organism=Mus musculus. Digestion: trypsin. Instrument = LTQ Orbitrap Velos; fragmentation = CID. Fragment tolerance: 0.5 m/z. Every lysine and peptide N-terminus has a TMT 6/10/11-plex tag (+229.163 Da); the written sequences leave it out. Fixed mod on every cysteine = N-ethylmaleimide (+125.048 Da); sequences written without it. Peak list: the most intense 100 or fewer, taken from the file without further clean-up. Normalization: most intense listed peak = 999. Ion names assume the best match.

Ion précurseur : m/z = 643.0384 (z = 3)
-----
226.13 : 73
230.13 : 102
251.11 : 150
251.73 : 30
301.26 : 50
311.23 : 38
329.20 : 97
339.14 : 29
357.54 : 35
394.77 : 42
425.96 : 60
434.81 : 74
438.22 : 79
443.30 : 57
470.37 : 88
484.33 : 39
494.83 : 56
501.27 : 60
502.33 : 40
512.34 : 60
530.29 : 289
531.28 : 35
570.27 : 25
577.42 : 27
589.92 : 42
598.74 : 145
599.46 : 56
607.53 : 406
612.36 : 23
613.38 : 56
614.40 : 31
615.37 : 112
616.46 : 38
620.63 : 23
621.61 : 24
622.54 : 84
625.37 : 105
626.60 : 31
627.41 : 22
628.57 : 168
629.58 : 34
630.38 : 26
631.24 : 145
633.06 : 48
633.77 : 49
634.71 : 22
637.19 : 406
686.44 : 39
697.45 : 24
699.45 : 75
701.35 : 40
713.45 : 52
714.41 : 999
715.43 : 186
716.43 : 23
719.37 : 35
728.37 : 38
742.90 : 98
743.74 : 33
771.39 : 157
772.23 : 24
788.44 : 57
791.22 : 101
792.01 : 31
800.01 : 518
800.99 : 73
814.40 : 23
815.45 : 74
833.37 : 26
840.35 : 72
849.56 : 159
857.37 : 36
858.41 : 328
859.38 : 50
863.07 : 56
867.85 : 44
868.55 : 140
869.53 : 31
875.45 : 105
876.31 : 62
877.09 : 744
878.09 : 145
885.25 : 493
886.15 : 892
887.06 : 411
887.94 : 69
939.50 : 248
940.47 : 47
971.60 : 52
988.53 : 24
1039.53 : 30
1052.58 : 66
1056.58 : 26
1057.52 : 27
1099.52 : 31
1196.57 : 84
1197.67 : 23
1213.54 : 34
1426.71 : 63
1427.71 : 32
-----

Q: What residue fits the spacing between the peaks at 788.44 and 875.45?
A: Between the peaks lies a gap of 87.01, matching serine (S), for which the residue mass is 87.03.

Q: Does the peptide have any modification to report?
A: No modification to report.

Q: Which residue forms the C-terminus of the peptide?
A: Arginine [R].

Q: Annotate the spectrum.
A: y4 501.27 | y4²⁺ 251.11 | y7 788.44 | y8 875.45 | y8²⁺ 438.22 | y9 988.53 | y9²⁺ 494.83 | y12²⁺ 607.53 | y14²⁺ 699.45 | y16²⁺ 800.01 | b1 329.20 | b2 443.30 | b5 714.41 | b7 868.55 | b8 939.50 | b8²⁺ 470.37 | b9 1052.58 | b10²⁺ 570.27 | b13 1426.71 | b16²⁺ 877.09 | y4-NH3 484.33 | y5-H2O 612.36 | y7-NH3 771.39 | y8-NH3 858.41 | b4-H2O 625.37 | a1 301.26 | a4 615.37 | b3 or y10²⁺ 530.29 | y15²⁺ or b14²⁺ 742.90 | b11 or y12-NH3 1196.57 | prec-H2O³⁺ 637.19 | b5 iso1 715.43 | y7-NH3 iso1 772.23 | y8-NH3 iso1 859.38 | b7 iso1 869.53 | y8 iso1 876.31 | b8 iso1 940.47 | b13 iso1 1427.71

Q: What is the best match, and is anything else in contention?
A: VNSLAPGAISGTEGLRR (near certain, 99%)

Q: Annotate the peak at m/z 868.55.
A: The signal at m/z 868.55 corresponds to b7, namely the first 7 residues (VNSLAPG), charge 1+.

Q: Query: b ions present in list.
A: b1, b2, b5, b7, b8, b9, b10, b13 and b16.

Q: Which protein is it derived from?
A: Peroxisomal 2,4-dienoyl-CoA reductase [(3E)-enoyl-CoA-producing] (Decr2, Q9WV68), residues 203 to 219.